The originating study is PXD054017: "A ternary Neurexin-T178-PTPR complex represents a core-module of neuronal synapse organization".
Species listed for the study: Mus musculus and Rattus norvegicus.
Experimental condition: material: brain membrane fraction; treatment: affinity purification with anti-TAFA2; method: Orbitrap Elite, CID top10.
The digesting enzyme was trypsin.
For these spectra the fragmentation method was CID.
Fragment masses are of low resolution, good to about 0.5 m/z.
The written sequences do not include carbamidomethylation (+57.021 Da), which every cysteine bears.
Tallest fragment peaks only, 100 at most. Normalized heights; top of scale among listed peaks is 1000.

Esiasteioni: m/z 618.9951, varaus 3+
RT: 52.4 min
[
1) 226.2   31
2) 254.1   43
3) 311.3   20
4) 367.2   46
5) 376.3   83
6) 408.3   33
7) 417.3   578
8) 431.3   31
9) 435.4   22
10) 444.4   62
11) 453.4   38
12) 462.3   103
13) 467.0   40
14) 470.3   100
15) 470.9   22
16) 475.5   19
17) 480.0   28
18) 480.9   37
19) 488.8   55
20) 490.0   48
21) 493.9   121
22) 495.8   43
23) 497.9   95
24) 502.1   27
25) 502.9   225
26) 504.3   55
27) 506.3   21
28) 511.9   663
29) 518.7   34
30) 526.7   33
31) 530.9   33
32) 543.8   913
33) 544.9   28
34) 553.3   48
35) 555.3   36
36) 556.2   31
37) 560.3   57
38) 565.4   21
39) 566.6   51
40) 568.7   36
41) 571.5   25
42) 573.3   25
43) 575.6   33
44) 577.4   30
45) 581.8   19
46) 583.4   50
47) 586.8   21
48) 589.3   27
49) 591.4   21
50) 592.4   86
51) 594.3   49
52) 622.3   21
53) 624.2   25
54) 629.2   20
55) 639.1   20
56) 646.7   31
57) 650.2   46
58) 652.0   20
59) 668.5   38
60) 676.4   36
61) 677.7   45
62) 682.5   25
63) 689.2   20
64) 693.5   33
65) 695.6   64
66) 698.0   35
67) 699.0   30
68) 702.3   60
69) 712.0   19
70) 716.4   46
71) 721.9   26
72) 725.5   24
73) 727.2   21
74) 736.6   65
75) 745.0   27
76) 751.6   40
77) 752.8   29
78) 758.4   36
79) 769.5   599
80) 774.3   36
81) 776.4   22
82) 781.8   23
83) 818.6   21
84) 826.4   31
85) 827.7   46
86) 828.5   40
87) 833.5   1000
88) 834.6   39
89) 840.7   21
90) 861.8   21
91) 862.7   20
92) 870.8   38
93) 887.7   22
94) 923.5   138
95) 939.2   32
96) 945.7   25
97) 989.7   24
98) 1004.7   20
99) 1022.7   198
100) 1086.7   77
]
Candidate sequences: {"RVDVPTTPGVPMTSLER": "very high"}
Elemental formula: C79H135N23O26S | Share of listed intensity explained: 63% | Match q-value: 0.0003 | Order not shown by the fragments: R1-V4, P5-T6, P8-G9, P11-T13, L15-R17
Ion assignments: 417.3 is y3; 504.3 is y4; 833.5 is y7; 1086.7 is y10; 543.8 is y10(2+); 594.3 is y11(2+); 693.5 is y13(2+); 470.3 is b4; 668.5 is b6; 769.5 is b7; 923.5 is b9; 462.3 is b9(2+); 1022.7 is b10; 511.9 is b10(2+); 376.3 is b7-H2O(2+); 502.9 is b10-H2O(2+); 834.6 is y7 M+1